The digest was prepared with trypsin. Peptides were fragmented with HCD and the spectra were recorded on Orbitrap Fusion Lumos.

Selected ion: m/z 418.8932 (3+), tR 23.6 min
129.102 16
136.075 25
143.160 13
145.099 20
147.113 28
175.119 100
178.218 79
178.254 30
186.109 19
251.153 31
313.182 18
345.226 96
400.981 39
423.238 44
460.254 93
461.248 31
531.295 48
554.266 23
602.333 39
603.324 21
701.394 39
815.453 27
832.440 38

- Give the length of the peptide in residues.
  Peptide length = 12 residues.

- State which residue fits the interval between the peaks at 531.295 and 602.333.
  Peak-to-peak difference 71.038; matches alanine (A), residue mass 71.037.

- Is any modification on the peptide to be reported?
  Yes, the peptide bears deamidation on N9.

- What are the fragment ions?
  y1 +R 175.119
y3 +GL 345.226
y4 +N[Deamidated] 460.254
y5 +A 531.295
y6 +A 602.333
y7 +V 701.394
y8 +M 832.440
b4 423.238
b5 +M 554.266
a2 145.099
int LH 251.153

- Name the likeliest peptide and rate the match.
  {"TALHMVAAN[Deamidated]GLR": 0.99}

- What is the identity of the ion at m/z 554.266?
  m/z 554.266 is identified as b5, representing the first 5 residues (TALHM), charge 1+.

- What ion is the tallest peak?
  m/z 175.119 is assigned as y1, that is, the last residue (R), charge 1+.

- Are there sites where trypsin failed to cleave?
  No site was missed.